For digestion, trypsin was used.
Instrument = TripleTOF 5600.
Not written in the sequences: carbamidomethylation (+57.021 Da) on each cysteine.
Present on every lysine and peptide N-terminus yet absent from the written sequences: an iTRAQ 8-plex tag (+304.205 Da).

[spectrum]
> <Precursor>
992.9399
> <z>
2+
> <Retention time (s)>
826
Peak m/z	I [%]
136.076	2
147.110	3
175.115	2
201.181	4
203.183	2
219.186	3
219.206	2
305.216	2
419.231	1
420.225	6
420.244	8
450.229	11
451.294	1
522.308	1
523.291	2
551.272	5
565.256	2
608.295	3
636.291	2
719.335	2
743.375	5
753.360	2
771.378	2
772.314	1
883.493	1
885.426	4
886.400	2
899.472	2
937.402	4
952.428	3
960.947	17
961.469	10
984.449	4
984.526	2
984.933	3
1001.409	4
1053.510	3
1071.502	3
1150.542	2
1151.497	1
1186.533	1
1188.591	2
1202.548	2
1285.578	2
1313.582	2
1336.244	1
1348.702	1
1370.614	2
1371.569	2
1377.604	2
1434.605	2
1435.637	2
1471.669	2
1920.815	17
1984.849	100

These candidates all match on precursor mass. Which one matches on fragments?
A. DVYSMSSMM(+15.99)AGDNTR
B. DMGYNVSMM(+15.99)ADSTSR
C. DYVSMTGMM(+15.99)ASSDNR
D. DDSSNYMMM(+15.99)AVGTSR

Answer B: DMGYNVSMM(+15.99)ADSTSR.

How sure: 95%
Runners-up: DMGYNVSM(+15.99)MADSTSR (confidence 5%)
Fragment matches (first sequence): y4 at 450.229, b1 at 420.244, b2 at 551.272, y9-CH4SO at 937.402, y9 at 1001.409, b3 at 608.295, b7 at 1071.502, b7-H2O at 1053.510, y7-CH4SO at 719.335, b4 at 771.378, b8 at 1202.548, imm(Y) at 136.076, a2 at 523.291, y6 at 636.291, y13 at 1434.605, y12-CH4SO at 1313.582, y12 at 1377.604, b4-H2O at 753.360, y5 at 565.256, b9-CH4SO at 1285.578